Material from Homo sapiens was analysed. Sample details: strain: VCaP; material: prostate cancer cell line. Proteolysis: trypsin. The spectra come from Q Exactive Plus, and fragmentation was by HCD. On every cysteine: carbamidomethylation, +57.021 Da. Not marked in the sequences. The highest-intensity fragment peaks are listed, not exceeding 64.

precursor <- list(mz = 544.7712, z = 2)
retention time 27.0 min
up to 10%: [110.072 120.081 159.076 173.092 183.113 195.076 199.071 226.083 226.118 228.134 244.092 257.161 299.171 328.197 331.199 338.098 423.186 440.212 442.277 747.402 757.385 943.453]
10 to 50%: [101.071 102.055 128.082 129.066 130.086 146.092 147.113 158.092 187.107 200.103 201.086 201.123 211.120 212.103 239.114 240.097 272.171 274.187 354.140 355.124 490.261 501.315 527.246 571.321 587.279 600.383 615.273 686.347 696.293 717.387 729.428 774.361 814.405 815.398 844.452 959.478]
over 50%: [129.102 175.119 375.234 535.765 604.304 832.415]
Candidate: QQDINDTVR [near certain]
Formula: C43H73N15O18; Calculated monoisotopic mass: 1087.5258 Da; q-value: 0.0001; Protein match: Transcription termination factor 4, mitochondrial (MTERF4, Q7Z6M4); Position in protein: 191-199; Organism: Homo sapiens
Fragment ions:
  175.119 y_1+
  274.187 y_2+
  375.234 y_3+
  490.261 y_4+
  604.304 y_5+
  717.387 y_6+
  832.415 y_7+
  158.092 y_1-NH3+
  257.161 y_2-NH3+
  587.279 y_5-NH3+
  814.405 y_7-H2O+
  943.453 y_8-NH3+
  239.114 b_2-H2O+
  240.097 b_2-NH3+
  354.140 b_3-H2O+
  355.124 b_3-NH3+
  696.293 b_6-H2O+
  101.071 a_1+
  535.765 parent-H2O++
  183.113 internal-TV-H2O
  201.123 internal-TV
  228.134 internal-IN
  244.092 internal-QD